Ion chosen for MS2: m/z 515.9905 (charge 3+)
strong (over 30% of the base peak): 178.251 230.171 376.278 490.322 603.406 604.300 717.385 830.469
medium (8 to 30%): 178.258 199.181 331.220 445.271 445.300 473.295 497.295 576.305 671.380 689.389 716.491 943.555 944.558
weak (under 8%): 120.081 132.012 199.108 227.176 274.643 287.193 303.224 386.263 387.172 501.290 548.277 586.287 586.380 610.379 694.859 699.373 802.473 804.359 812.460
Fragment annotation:
* 199.181 = IL-CO internal
* 227.176 = IL internal
* 230.171 = intact tag
* 303.224 = a(1)
* 331.220 = b(1)
* 376.278 = y(1)
* 387.172 = P(ox)C(cam)I internal
* 473.295 = y(2)-NH3
* 490.322 = y(2)
* 576.305 = a(3)
* 586.287 = b(3)-H2O
* 586.380 = y(3)-NH3
* 603.406 = y(3)
* 604.300 = b(3)
* 689.389 = a(4)
* 699.373 = b(4)-H2O
* 716.491 = y(4)
* 717.385 = b(4)
* 802.473 = a(5)
* 812.460 = b(5)-H2O
* 830.469 = b(5)
* 943.555 = b(6)
* 944.558 = b(6) M+1
Shortlist: {"(tmt)-TP(ox)C(cam)ILLLNK(tmt)": 0.90}
Mods: a TMT 6/10/11-plex tag on the N-terminus, oxidation on P2, carbamidomethylation on C3 and a TMT 6/10/11-plex tag on K9 | Formula: C64[13C]8H126N14[15N]2O18S | Theoretical neutral mass: 1544.9366 Da | Cleavages seen: 7 of 8 | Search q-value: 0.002 | Protein match: GTPase Era (era, B8FUL0) | Species: Desulfitobacterium hafniense | Residues whose order the peaks leave open: P2-C3

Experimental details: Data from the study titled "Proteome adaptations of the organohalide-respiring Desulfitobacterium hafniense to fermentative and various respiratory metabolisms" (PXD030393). The biological material was derived from Desulfitobacterium hafniense DCB-2. Experimental condition: strain: DCB-2; material: cells; extract: OFF-Gel peptide fraction; fraction: 11. The protease here was trypsin. The instrument was Orbitrap Fusion Lumos, and the fragmentation method was HCD.